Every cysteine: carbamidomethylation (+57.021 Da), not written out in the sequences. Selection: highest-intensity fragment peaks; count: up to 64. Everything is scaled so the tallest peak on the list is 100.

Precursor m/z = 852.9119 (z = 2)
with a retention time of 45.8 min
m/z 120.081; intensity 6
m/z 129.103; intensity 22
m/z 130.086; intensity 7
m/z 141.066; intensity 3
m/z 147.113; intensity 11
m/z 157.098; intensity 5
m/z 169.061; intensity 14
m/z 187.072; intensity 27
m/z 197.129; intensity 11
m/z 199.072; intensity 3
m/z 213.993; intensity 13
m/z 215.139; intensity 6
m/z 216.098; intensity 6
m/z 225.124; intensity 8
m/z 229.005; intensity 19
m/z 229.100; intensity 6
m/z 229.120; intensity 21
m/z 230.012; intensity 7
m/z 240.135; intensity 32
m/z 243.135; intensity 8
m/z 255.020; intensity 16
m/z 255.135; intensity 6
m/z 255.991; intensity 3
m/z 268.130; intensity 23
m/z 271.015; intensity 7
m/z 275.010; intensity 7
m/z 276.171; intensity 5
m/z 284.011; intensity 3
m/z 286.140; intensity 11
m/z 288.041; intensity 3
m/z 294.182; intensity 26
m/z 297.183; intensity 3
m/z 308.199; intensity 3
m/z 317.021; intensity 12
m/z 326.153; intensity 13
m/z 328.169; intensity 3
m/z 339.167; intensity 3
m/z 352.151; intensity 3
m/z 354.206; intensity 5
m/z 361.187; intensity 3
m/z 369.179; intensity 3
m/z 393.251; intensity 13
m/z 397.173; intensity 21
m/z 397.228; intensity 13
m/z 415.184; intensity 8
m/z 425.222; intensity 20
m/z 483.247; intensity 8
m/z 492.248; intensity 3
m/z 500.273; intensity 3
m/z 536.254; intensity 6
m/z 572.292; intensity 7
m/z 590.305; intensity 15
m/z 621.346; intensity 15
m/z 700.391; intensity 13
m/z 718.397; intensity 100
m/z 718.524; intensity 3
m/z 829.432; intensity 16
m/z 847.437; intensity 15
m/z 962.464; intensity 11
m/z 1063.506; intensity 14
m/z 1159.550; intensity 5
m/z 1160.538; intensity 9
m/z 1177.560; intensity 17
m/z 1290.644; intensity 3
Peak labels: 120.081 is Imm-F | 129.103 is y1-H2O+ | 130.086 is y1-NH3+ | 147.113 is y1+ | 157.098 is GV internal | 169.061 is b2-H2O+ | 187.072 is b2+ | 215.139 is EL-CO internal | 216.098 is NT internal | 225.124 is EL-H2O internal | 229.100 is PM internal | 229.120 is VE internal | 243.135 is EL internal | 268.130 is b3-H2O+ | 276.171 is y2-H2O+ | 286.140 is b3+ | 294.182 is y2+ | 326.153 is PPM internal | 328.169 is PMV internal | 393.251 is y3+ | 397.173 is b4-H2O+ | 415.184 is b4+ | 425.222 is PPMV internal | 572.292 is PPMVF internal | 621.346 is y5+ | 718.397 is y6+ | 829.432 is y7-H2O+ | 847.437 is y7+ | 962.464 is y8+ | 1159.550 is y10-H2O+ | 1160.538 is y10-NH3+ | 1177.560 is y10+ | 1290.644 is y11+
Assignment: EGVELNTDEPPMVFK, probability 0.99
PTMs: none
Chemical formula: C75H117N17O26S
Theoretical neutral mass: 1703.8076 Da
Mass error: +0.9 ppm
Bond coverage: 11 of 14
Organism: Homo sapiens
Measured neutral mass: 1703.809 Da
Stretches of unproven order: E1-G2, N6-T7, P11-M12

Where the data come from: The sample under study is from Homo sapiens. Fragment ions were generated by HCD.